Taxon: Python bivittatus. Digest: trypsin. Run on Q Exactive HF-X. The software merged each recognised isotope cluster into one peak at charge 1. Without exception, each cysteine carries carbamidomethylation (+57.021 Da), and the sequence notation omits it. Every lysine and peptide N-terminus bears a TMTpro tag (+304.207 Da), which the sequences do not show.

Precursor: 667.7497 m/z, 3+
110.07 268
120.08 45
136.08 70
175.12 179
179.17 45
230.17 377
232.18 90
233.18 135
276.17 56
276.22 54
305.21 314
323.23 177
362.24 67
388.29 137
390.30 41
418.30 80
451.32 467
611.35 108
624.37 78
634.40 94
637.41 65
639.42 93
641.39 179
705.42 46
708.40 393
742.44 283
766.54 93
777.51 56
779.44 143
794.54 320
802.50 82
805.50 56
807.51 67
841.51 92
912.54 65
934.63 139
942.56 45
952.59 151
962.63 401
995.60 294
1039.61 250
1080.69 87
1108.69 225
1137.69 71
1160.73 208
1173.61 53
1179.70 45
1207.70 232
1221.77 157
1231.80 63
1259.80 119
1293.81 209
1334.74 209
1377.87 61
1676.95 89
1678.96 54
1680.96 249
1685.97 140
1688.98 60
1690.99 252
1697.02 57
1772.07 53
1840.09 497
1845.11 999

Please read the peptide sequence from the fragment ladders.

Neutral precursor mass: 2000.227 Da, from m/z 667.7497 at charge 3+.

y series read C-terminus first; origin at water plus a proton (19.018):
y1 451.32: +432.30 = K(+304.21)
y2 641.39: +190.07 = W(+3.99)
y3 742.44: +101.05 = T
y4 841.51: +99.07 = V
y5 942.56: +101.05 = T
y6 1039.61: +97.05 = P
y8 1207.70: +168.09 = a gap (could be A + P, in either order)
Subtracting the last y ion from MH+: 793.53 = a gap (could be G + K(+304.21), after taking off the terminal +304.21, in either order)

From a start of one proton (1.007), the b ions read from the N-terminal end:
b1 362.24: +361.23 = G with the terminal +304.21
b2 794.54: +432.30 = K(+304.21)
b4 962.63: +168.09 = a gap (could be A + P, in either order)
b6 1160.73: +198.10 = a gap (could be P + T, in either order)
b7 1259.80: +99.07 = V
The whole peptide (MH+ - H2O) lies 723.42 above the last b ion, matching residues left unassigned

Result: GK[168.09]PTVTW(kyn)K, incomplete where a mass is shown.

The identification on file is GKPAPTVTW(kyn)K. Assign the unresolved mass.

Gap 168.09 -> PA (168.090)
Peptide mass: 2000.224 Da (calculated).

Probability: 90%
Annotated peaks: 451.32 (y1), 962.63 (b4), 794.54 (b2), 305.21 (intact tag), 742.44 (y3), 1039.61 (y6), 1207.70 (y8), 1160.73 (b6), 641.39 (y2), 934.63 (a4), 1259.80 (b7), 766.54 (a2), 841.51 (y4), 624.37 (y2-NH3), 362.24 (b1), 1231.80 (a7), 777.51 (b2-NH3), 942.56 (y5)